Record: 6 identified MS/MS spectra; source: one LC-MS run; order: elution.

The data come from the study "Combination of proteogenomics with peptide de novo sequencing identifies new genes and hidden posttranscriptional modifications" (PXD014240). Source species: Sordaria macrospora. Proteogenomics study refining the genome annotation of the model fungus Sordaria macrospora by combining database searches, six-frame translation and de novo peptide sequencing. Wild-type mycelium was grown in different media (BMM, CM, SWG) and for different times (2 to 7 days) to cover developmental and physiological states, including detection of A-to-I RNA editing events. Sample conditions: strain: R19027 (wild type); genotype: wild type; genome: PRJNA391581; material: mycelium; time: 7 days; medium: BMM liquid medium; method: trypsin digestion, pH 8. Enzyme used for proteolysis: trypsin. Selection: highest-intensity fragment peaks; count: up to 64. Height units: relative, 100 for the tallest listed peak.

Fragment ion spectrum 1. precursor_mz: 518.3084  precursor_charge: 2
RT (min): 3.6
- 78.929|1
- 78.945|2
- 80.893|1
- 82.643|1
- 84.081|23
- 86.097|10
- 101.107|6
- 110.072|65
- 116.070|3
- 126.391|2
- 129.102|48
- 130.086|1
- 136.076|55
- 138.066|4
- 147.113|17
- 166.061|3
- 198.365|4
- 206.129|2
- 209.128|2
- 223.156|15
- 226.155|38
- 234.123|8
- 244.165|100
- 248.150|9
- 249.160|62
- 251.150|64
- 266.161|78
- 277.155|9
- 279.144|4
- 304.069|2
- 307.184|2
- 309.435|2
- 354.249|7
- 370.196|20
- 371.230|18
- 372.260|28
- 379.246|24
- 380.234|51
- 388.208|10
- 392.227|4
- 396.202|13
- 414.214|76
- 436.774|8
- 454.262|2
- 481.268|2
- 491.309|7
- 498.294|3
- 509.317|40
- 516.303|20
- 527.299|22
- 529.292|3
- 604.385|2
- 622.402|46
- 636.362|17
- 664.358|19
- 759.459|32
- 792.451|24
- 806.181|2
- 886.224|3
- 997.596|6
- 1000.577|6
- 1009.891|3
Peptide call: YLHLHKPK
Certainty: 0.99
Assigned peaks: 84.08 is immonium K-17 | 86.10 is immonium L/I | 101.11 is immonium K | 110.07 is immonium H | 129.10 is y1-18 | 130.09 is y1-17 | 136.08 is immonium Y | 147.11 is y1 | 223.16 is internal LH-28 | 226.16 is y2-18 | 244.17 is y2 | 249.16 is a2 | 251.15 is internal LH | 266.16 is internal HK | 277.16 is b2 | 354.25 is y3-18 | 372.26 is y3 | 379.25 is internal LHK | 380.23 is y6(2+) | 388.21 is internal HLH | 396.20 is b3-18 | 414.21 is b3 | 436.77 is y7(2+) | 491.31 is y4-18 | 509.32 is y4 | 516.30 is internal HLHK | 527.30 is b4 | 622.40 is y5 | 636.36 is a5 | 664.36 is b5 | 759.46 is y6 | 792.45 is b6

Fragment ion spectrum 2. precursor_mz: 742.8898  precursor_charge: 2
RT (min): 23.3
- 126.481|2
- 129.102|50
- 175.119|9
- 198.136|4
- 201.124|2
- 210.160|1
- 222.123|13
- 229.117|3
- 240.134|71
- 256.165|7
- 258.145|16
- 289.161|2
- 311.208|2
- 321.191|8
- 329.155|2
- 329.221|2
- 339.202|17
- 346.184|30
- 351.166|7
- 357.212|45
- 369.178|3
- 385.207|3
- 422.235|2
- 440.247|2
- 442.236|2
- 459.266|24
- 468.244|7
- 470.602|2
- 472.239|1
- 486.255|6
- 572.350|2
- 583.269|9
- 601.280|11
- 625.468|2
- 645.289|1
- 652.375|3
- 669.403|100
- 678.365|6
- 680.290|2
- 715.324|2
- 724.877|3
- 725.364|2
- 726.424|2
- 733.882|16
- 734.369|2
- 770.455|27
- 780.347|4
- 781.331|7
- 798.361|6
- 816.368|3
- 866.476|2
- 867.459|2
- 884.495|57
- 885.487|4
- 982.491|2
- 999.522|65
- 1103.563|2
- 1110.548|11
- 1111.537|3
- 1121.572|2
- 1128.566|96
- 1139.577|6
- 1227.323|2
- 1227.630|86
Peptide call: EKVEDNTPILGNR
Certainty: 0.99
Assigned peaks: 175.12 is y1 | 201.12 is internal VE-28 | 229.12 is internal VE | 240.13 is b2-18 | 258.15 is b2 | 289.16 is y2 | 329.16 is y3-17 | 329.22 is a3 | 339.20 is b3-18 | 346.18 is y3 | 357.21 is b3 | 442.24 is y4-17 | 459.27 is y4 | 468.24 is b4-18 | 472.24 is internal KVED | 486.26 is b4 | 572.35 is y5 | 583.27 is b5-18 | 601.28 is b5 | 652.38 is y6-17 | 669.40 is y6 | 678.37 is y12(2+) | 715.32 is b6 | 733.88 is p-18(2+) | 734.37 is p-17(2+) | 770.46 is y7 | 798.36 is b7-18 | 816.37 is b7 | 866.48 is y8-18 | 867.46 is y8-17 | 884.50 is y8 | 982.49 is y9-17 | 999.52 is y9 | 1110.55 is y10-18 | 1111.54 is y10-17 | 1121.57 is b10-18 | 1128.57 is y10 | 1227.63 is y11

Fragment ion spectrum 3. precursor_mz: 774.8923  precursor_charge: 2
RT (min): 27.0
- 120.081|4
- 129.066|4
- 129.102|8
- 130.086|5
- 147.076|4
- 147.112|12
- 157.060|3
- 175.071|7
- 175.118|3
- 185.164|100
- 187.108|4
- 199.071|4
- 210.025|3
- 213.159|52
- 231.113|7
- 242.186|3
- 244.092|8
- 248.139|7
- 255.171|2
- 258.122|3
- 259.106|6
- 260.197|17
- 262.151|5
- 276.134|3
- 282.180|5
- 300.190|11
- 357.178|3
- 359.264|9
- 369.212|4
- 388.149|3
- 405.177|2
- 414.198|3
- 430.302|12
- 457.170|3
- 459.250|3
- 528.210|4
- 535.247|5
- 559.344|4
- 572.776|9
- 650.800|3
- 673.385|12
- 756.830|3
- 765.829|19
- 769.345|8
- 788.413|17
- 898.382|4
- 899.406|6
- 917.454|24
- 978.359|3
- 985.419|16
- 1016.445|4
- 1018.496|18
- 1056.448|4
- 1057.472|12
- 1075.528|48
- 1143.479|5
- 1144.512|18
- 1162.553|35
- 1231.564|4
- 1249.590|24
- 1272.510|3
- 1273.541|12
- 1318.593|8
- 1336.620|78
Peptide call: LVSSSGTEDNEAVLK
Certainty: 0.99
Assigned peaks: 129.10 is y1-18 | 130.09 is y1-17 | 147.08 is internal SS-28 | 147.11 is y1 | 157.06 is internal SS-18 | 175.07 is internal SS | 185.16 is a2 | 187.11 is internal VS | 213.16 is b2 | 242.19 is y2-18 | 244.09 is internal NE | 260.20 is y2 | 282.18 is b3-18 | 300.19 is b3 | 359.26 is y3 | 369.21 is b4-18 | 414.20 is internal NEAV | 430.30 is y4 | 559.34 is y5 | 572.78 is y11-18(2+) | 673.39 is y6 | 788.41 is y7 | 917.45 is y8 | 1018.50 is y9 | 1075.53 is y10 | 1162.55 is y11 | 1249.59 is y12 | 1336.62 is y13
Further peaks fit a co-eluting peptide: QFESASESFSGESR (2+), giving 175.12 is y1 | 262.15 is y2 | 276.13 is b2 | 405.18 is b3 | 535.25 is y5 | 769.35 is y7 | 898.38 is y8 | 985.42 is y9

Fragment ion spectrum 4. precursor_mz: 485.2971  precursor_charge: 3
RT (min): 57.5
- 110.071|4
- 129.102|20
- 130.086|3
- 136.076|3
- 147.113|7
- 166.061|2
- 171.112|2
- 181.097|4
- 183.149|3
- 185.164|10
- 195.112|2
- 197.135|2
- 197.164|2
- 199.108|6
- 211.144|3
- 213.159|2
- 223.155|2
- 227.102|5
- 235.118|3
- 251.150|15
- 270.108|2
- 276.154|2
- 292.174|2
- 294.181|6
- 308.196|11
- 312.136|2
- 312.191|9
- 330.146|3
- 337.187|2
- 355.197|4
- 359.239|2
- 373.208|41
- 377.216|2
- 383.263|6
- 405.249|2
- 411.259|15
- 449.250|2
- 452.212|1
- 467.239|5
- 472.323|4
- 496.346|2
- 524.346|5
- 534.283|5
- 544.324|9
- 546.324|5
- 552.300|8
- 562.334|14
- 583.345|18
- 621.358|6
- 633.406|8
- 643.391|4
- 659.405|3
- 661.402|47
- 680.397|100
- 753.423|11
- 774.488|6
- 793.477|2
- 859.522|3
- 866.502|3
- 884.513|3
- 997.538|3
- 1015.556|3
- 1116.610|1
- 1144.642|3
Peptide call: LHPTLVIPPIPEK
Certainty: 0.99
Assigned peaks: 110.07 is immonium H | 129.10 is y1-18 | 130.09 is y1-17 | 147.11 is y1 | 171.11 is internal PT-28 | 181.10 is internal PT-18 | 183.15 is internal IP-28 | 185.16 is internal LV-28 | 195.11 is internal PP | 199.11 is internal PT | 211.14 is internal IP | 213.16 is internal LV | 223.16 is a2 | 227.10 is internal PE | 235.12 is internal HP | 251.15 is b2 | 276.15 is y2 | 292.17 is y5(2+) | 294.18 is internal PTL-18 | 308.20 is internal IPP | 312.19 is internal PTL | 355.20 is y3-18 | 373.21 is y3 | 405.25 is internal PPIP | 411.26 is internal PTLV | 449.25 is b4 | 524.35 is internal PTLVI | 544.32 is b5-18 | 562.33 is b5 | 583.35 is y5 | 633.41 is a6 | 643.39 is b6-18 | 661.40 is b6 | 680.40 is y6 | 774.49 is b7 | 793.48 is y7

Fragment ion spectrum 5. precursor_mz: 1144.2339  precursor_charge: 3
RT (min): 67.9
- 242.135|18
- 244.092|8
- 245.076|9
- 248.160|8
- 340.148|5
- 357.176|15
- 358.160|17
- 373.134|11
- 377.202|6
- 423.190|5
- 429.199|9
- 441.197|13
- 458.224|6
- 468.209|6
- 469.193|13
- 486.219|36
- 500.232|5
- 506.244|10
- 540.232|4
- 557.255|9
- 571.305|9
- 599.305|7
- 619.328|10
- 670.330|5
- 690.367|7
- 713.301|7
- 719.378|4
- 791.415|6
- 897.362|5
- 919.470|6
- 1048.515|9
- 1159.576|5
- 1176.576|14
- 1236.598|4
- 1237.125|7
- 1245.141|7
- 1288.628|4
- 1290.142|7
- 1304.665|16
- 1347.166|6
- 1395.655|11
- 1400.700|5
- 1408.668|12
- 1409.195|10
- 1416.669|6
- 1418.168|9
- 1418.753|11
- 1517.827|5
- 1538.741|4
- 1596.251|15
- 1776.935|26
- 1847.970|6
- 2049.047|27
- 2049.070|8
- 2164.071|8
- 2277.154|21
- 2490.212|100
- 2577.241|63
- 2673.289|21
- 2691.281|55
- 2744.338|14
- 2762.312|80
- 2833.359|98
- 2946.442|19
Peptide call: LQDEIAANSPDLDSNAPYVLKQEQTALEETK
Certainty: 0.99
Assigned peaks: 248.16 is y2 | 340.15 is b3-17 | 357.18 is b3 | 358.16 is internal DEI | 373.13 is internal QDE | 377.20 is y3 | 429.20 is internal DEIA | 441.20 is internal PDLD | 458.22 is a4 | 468.21 is b4-18 | 469.19 is b4-17 | 486.22 is b4 | 506.24 is y4 | 571.31 is a5 | 599.31 is b5 | 619.33 is y5 | 690.37 is y6 | 791.42 is y7 | 919.47 is y8 | 1048.52 is y9 | 1176.58 is y10 | 1236.60 is y22-17(2+) | 1288.63 is y23(2+) | 1304.67 is y11 | 1776.94 is y15 | 1847.97 is y16 | 2049.05 is y18 | 2164.07 is y19 | 2277.15 is y20 | 2673.29 is y24-17 | 2744.34 is y25-17

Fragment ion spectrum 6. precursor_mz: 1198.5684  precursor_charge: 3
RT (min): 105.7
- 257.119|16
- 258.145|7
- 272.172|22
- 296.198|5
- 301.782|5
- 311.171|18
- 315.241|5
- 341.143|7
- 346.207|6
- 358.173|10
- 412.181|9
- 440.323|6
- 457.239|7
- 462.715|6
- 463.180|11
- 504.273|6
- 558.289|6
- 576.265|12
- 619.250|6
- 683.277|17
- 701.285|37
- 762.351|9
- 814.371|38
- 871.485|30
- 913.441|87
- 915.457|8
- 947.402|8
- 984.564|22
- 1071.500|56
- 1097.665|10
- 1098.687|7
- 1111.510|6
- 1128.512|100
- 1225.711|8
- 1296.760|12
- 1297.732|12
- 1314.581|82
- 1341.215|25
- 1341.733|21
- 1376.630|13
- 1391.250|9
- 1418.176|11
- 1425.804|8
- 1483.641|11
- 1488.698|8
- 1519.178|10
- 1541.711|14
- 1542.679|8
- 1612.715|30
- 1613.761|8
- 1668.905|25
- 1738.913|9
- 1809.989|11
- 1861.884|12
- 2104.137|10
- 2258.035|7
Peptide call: VTQQTAMTFDAAATFFHLANIWGPPDEETQQK
Certainty: 0.90
Assigned peaks: 258.15 is y2-17 | 311.17 is b3-18 | 358.17 is internal TQQ | 457.24 is b4 | 504.27 is y4 | 558.29 is b5 | 762.35 is y6 | 1071.50 is y9 | 1111.51 is y10-17 | 1128.51 is y10 | 1314.58 is y11 | 1541.71 is y13 | 2258.04 is y19